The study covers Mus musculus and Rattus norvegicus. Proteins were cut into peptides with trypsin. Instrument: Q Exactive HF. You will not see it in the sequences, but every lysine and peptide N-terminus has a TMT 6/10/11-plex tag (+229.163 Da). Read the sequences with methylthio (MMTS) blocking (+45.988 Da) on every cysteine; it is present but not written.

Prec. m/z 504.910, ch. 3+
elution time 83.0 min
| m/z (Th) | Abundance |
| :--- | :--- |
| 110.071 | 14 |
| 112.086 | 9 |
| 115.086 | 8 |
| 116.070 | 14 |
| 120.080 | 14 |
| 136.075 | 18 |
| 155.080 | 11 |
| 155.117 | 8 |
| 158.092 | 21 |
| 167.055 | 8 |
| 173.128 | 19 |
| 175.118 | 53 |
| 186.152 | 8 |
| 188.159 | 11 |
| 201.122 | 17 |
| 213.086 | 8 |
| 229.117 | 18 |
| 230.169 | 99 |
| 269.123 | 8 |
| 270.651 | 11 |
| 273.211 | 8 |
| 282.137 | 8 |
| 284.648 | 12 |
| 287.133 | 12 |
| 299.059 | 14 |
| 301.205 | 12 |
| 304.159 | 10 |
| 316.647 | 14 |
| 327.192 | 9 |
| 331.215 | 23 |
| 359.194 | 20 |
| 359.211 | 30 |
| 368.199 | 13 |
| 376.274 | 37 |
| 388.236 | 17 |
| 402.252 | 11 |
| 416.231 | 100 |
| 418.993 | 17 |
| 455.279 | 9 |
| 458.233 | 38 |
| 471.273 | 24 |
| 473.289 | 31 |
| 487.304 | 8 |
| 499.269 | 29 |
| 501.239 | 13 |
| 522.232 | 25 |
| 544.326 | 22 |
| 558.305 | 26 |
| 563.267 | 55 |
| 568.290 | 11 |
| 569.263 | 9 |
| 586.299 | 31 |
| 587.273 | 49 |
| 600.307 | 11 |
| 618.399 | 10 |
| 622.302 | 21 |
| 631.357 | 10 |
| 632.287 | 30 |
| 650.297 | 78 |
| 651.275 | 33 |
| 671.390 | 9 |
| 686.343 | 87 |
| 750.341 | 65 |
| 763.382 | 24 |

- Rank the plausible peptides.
  EGM[+15.9949]SIVEAM[+15.9949]ER
Confidence: 99%

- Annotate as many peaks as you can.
  immonium R-NH3 (112.09), y1-NH3 (158.09), y1 (175.12), cleaved tag (230.17), y2-NH3 (287.13), y2 (304.16), a1 (331.22), b1 (359.21), a2 (388.24), b2 (416.23), y4-CH4SO (458.23), b3-CH4SO (499.27), y4 (522.23), b3 (563.27), b4-CH4SO (586.30), y5-CH4SO (587.27), a4 (622.30), b4-H2O (632.29), b4 (650.30), y5 (651.28), y6-CH4SO (686.34), y6 (750.34), b5 (763.38)

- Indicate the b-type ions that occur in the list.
  b1, b2, b3, b4 and b5.

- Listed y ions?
  y1, y2, y4, y5 and y6.